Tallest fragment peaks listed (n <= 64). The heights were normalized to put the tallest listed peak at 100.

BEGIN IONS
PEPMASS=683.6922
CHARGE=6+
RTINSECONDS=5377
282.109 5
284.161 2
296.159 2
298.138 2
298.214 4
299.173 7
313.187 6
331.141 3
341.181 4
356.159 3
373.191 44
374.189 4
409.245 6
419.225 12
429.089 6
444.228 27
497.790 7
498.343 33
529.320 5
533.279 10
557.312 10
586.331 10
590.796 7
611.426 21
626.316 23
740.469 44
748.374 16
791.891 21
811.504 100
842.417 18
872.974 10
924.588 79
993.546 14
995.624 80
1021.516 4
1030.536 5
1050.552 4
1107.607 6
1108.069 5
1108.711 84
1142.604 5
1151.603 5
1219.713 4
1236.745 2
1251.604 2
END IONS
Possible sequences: {"LQGLPPDRGIIRPGSLDAEIDSLTSMLADLDGGRSHAPR": 0.90}
Modified residues: none
Formula: C174H290N54O58S
Error: -0.7 ppm
Explained intensity: 18%
Backbone bonds with an ion: 10 of 38
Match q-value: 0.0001
Peak assignments:
m/z 419.225: y8^2
m/z 533.279: y10^2
m/z 590.796: y11^2
m/z 1251.604: y12
m/z 626.316: y12^2
m/z 748.374: y14^2
m/z 791.891: y15^2
m/z 842.417: y16^2
m/z 299.173: b3
m/z 993.546: b19^2
m/z 1107.607: b21^2
m/z 1142.604: b22-NH3^2
Likely interfering peptide: MQLALAEIPLLR/2 at m/z 684.41, with b3 373.191, b4 444.228, y4 498.343, b5 557.312, y5 611.426, y6 740.469, y7 811.504, y8 924.588, y9 995.624, y10 1108.711

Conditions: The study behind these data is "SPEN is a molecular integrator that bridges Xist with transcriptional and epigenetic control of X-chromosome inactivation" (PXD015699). Source organism: Mus musculus. The study asks how the Xist-binding protein SPEN mediates gene silencing during X-chromosome loss of activity in mouse embryos and embryonic stem cells. Proteomics after GFP-trap pull-down from nuclear extracts was used to identify protein partners of SPEN's SPOC domain. Nuclear extracts from 50 million cells, sonication and Benzonase digestion, overnight GFP-trap magnetic agarose immunoprecipitation, five washes. Experimental condition: material: nuclear extract; extract: GFP-trap immunoprecipitate. Digested with trypsin. Instrument: Q Exactive HF-X (fragmentation by HCD).